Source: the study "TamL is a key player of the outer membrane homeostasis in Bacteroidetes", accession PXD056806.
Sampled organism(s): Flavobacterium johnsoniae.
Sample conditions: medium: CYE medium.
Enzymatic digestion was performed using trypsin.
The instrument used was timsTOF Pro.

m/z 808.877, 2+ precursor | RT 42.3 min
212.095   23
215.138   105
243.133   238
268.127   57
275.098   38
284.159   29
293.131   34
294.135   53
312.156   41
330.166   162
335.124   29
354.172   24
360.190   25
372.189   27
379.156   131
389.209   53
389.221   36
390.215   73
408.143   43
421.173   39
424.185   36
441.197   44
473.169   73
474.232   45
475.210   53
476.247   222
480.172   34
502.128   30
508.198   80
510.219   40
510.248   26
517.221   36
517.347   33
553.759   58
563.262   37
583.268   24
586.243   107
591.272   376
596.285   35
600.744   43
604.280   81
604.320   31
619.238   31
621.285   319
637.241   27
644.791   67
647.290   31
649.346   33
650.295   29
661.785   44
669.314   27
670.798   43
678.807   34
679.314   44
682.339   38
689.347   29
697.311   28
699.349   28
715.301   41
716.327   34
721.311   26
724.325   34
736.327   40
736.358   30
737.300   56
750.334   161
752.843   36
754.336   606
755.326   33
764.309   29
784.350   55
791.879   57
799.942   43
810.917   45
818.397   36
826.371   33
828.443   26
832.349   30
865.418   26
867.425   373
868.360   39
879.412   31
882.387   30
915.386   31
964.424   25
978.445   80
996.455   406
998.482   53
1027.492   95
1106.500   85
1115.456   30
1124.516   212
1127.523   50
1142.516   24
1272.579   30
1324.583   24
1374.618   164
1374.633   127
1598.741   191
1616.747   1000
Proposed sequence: LESYQELYDSNQK
Conf.: 99%
Modified residues: none
Chemical formula: C70H105N17O27
Theoretical neutral mass: 1615.7366 Da
Neutral mass: 1615.739 Da
Order not shown by the fragments: L1-E2, N11-K13
Fragment matches:
a_2	215.138
b_2	243.133
b_3-H2O	312.156
b_3	330.166
y_3-NH3	372.189
y_3	389.209
int. YQE	421.173
b_4-H2O	475.210
y_4	476.247
int. YDSN	480.172
y_9-H2O^2	553.759
y_5	591.272
b_5	621.285
y_11-H2O^2	678.807
y_11-H2O^2+i	679.314
y_6-H2O	736.327
y_6-NH3	737.300
b_6	750.334
y_6	754.336
y_7	867.425
y_8-H2O	978.445
y_8	996.455
y_9-H2O	1106.500
y_9	1124.516
b_11-H2O	1324.583
y_11	1374.618
p	1616.747